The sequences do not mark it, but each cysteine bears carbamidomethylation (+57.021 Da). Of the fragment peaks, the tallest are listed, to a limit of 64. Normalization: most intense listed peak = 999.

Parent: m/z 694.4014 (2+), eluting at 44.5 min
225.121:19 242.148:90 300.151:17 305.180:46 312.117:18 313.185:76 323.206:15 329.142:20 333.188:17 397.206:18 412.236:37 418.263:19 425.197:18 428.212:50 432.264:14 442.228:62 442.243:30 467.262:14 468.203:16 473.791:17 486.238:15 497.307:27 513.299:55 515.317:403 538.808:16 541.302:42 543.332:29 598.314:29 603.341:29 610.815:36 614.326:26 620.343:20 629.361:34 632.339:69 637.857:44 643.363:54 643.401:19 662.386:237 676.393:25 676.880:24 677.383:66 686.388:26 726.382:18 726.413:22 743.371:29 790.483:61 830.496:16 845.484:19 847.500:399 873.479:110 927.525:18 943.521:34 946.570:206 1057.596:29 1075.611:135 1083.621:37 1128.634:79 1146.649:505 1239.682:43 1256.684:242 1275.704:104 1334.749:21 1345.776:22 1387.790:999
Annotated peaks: 305.180 -> y3 +TGK, 418.263 -> y4 +L, 515.317 -> y5 +P, 662.386 -> y6 +F, 790.483 -> y7 +K, 847.500 -> y8 +G, 946.570 -> y9 +V, 473.791 -> y9²⁺, 1075.611 -> y10 +E, 1146.649 -> y11 +A, 637.857 -> y12²⁺ +Q, 242.148 -> b2 +LQ, 313.185 -> b3 +A, 442.228 -> b4 +E, 541.302 -> b5 +V, 598.314 -> b6 +G, 726.413 -> b7 +K, 873.479 -> b8 +F, 1083.621 -> b10 +PL, 497.307 -> y5-H2O, 1057.596 -> y10-H2O, 1128.634 -> y11-H2O, 1256.684 -> y12-H2O, 225.121 -> b2-NH3, 425.197 -> b4-NH3, 513.299 -> a5, 845.484 -> a8, 1387.790 -> parent, 329.142 -> QAE internal, 333.188 -> GKF internal, 428.212 -> QAEV internal
Possible identities: {"LQAEVGKFPLTGK": 0.99}
Chemical formula: C64H106N16O18 | Error: +0.8 ppm | Bond coverage: 10 of 12 | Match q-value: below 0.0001 | Observed mass: 1386.788 Da

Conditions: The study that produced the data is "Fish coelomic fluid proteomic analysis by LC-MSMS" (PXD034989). Peptides were generated by digestion with trypsin. The experiment used timsTOF Pro as its mass spectrometer.